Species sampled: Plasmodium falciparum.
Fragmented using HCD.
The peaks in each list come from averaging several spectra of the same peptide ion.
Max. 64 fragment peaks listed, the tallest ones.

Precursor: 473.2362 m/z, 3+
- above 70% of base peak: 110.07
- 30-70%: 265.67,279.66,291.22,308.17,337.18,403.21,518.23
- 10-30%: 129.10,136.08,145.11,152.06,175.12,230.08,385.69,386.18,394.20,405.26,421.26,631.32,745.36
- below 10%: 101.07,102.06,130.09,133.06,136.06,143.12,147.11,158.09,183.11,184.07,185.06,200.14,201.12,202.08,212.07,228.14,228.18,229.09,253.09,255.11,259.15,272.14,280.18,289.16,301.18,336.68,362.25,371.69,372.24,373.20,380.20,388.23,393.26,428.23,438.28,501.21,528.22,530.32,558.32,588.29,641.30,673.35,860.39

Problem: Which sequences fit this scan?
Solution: (itraq4)-YIHDNIDNNR
Confidence in the match: 99%

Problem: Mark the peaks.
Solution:
175.12,y1+
289.16,y2+
403.21,y3+
518.23,y4+
631.32,y5+
745.36,y6+
860.39,y7+
308.17,b1+
421.26,b2+
558.32,b3+
279.66,b3++
673.35,b4+
337.18,b4++
394.20,b5++
158.09,y1-NH3+
272.14,y2-NH3+
386.18,y3-NH3+
501.21,y4-NH3+
385.69,b5-NH3++
280.18,a1+
393.26,a2+
530.32,a3+
200.14,NI-CO internal
202.08,DN-CO internal
228.14,NI internal
229.09,NN internal
230.08,DN internal
253.09,HD internal
110.07,imm H
136.08,imm Y
145.11,intact tag

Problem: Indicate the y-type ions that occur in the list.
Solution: y1, y2, y3, y4, y5, y6 and y7.

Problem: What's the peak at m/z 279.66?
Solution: m/z 279.66 is due to b3++, that is, the first 3 residues (YIH), charge 2+.

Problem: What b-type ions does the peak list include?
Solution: b1, b2, b3, b4 and b5.